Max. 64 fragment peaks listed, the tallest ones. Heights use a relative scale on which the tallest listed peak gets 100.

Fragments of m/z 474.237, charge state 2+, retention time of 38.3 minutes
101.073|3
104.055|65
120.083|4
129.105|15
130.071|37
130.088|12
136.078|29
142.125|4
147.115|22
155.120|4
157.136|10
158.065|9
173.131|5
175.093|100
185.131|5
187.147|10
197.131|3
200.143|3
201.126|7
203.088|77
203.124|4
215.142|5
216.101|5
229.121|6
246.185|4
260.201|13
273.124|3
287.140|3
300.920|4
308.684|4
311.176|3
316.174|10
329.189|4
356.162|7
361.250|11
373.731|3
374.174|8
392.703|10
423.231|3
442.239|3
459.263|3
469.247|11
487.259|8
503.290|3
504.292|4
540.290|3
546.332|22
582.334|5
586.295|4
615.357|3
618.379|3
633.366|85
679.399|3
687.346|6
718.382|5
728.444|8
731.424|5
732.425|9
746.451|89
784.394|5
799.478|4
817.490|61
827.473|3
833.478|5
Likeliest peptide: YPTYFEK (confidence 0.90)
PTMs: none | Elemental formula: C47H62N8O13 | Explained intensity: 12% | Backbone bonds with an ion: 5 of 6 | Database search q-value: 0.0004 | Residues whose order the peaks leave open: F5-E6
What each peak is: 120.083: imm(F) | 129.105: y(1)-H2O | 130.088: y(1)-NH3 | 136.078: imm(Y) | 147.115: y(1) | 392.703: y(6)++ | 423.231: y(3) | 586.295: y(4) | 687.346: y(5) | 784.394: y(6)
Probable second peptide in the scan: MALSANTLK/2 at m/z 474.77, with 203.088: b(2) | 260.201: y(2) | 316.174: b(3) | 361.250: y(3) | 546.332: y(5) | 633.366: y(6) | 746.451: y(7) | 817.490: y(8)

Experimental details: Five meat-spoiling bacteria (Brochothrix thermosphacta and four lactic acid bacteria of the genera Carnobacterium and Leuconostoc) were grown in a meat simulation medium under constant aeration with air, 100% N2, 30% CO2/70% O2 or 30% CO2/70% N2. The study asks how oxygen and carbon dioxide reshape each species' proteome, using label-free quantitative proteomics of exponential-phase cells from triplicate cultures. Recorded for this sample: material: bacterial cells; medium: meat simulation medium; time: exponential growth phase. Cleaved with trypsin. Mass spectrometer Q Exactive HF-X, fragmentation HCD.